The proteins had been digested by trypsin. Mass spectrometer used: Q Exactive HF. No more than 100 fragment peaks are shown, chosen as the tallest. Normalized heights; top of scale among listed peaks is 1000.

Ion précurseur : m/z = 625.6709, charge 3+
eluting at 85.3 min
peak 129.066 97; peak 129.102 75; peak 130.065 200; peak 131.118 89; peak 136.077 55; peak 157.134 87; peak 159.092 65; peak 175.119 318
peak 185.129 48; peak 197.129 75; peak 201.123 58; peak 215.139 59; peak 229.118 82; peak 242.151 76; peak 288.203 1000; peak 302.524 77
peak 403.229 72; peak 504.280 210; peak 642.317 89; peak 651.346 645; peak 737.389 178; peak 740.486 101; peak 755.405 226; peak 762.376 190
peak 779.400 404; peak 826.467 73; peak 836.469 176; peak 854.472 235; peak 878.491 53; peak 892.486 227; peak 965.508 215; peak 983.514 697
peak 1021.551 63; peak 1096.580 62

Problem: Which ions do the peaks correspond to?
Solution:
m/z 175.119: y1
m/z 201.123: DI-CO internal
m/z 229.118: DI internal
m/z 242.151: QI internal
m/z 288.203: y2
m/z 403.229: y3
m/z 504.280: y4
m/z 642.317: b5
m/z 651.346: y5
m/z 737.389: b6-H2O
m/z 755.405: b6
m/z 762.376: y6-NH3
m/z 779.400: y6
m/z 836.469: b7-H2O
m/z 854.472: b7
m/z 892.486: y7
m/z 965.508: b8-H2O
m/z 983.514: b8

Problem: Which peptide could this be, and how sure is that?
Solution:
* EQIRDIVELQFTDLR (99%)

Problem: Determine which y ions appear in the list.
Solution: y1, y2, y3, y4, y5, y6 and y7.

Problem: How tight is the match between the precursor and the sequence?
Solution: Using the theoretical m/z of 625.6705, one obtains an error of +0.6 ppm.

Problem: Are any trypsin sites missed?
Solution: The chain stayed uncut after R4, which makes 1.